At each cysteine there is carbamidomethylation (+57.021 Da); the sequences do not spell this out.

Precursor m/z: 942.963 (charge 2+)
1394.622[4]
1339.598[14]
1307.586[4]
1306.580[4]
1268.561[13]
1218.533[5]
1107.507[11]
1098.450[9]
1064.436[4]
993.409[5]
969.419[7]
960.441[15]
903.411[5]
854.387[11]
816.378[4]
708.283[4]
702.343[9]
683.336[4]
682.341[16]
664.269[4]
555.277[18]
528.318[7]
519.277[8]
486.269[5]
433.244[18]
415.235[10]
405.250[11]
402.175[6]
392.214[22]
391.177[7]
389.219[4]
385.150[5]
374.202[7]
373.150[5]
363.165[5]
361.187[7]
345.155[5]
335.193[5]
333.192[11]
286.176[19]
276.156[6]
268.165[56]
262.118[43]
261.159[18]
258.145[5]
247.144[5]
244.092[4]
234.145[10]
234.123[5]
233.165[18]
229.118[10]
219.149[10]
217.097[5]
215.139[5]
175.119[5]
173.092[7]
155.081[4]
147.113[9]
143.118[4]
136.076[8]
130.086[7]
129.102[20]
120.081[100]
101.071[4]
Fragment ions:
120.08: Imm-F
268.17: b3-H2O+
129.10: y1-H2O+
286.18: b3+
233.17: internal-IF-CO
261.16: internal-IF
433.24: b4+
682.34: y5+
1339.60: y12+
1268.56: y11+
854.39: y7+
405.25: a4+
415.24: b4-H2O+
147.11: y1+
1098.45: y9+
519.28: y4+
136.08: Imm-Y
391.18: y3+
173.09: b2+
528.32: b5-H2O+
969.42: y8+
130.09: y1-NH3+
276.16: y2+
258.15: y2-H2O+
215.14: internal-TI
155.08: b2-H2O+
389.22: internal-FIAG
Proposed sequence: ATIFIAGIEDGDYKDEK
Confidence in the match: secure
Could also be: none in contention
Modifications: none; Molecular formula: C84H129N19O30; Intensity explained: 59%; Bonds covered: 13 of 16; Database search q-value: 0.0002; Protein match: Protein arginine N-methyltransferase 1 (prm-1, Q7SD47); Protein positions: 169-185; Taxon: Neurospora crassa; Residues the ladder does not order: A1-T2, G7-I8, G11-D12

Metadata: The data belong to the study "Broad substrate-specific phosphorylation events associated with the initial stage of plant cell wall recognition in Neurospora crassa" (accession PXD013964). Sample source (organism): Neurospora crassa. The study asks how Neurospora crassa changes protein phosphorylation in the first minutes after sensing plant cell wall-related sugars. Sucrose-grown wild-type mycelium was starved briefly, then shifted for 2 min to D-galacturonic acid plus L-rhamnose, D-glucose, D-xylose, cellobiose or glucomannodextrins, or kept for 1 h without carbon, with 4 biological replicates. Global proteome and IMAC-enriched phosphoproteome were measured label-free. Experimental condition: strain: FGSC 2489; genotype: wild type; medium: Vogel's salts, pre-grown on 2% sucrose; treatment: glucomannodextrins; dose: 2 mM; time: 2 minute. Enzymatic digestion was performed using trypsin. The instrument in this experiment was Q Exactive.